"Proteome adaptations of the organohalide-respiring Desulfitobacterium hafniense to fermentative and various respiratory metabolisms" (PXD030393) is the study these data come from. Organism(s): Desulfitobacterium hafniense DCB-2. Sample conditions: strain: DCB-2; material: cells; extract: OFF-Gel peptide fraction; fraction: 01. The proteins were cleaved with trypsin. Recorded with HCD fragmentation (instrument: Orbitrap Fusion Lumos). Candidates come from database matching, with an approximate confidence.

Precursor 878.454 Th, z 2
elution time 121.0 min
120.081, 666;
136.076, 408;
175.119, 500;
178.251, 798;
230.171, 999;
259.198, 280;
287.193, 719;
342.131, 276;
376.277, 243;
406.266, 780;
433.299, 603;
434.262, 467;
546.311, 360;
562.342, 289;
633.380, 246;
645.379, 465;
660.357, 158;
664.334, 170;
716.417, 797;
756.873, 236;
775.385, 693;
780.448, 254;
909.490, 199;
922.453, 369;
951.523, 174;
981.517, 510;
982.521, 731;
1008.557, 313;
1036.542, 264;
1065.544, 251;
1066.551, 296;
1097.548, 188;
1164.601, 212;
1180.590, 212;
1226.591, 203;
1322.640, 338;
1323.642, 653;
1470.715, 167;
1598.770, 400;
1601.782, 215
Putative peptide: [TMT6plex]-GFPEDFLQAFAER (confidence 0.99)
Mods: a TMT 6/10/11-plex tag on the N-terminus
Chemical formula: C79[13C]4H119N18[15N]O23
Calculated monoisotopic mass: 1754.8831 Da
Cleavages seen: 6 of 12
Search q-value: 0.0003
Order not fixed by the main ion series: P3-E4, L7-E12
Identified fragments:
| m/z | ion |
|---|---|
| 120.081 | imm F |
| 175.119 | y1 |
| 230.171 | tag ion |
| 259.198 | a1 |
| 287.193 | b1 |
| 342.131 | internal-PED |
| 406.266 | a2 |
| 434.262 | b2 |
| 660.357 | b4 |
| 775.385 | b5 |
| 922.453 | b6 |
| 981.517 | y8 |
| 1322.640 | y11 |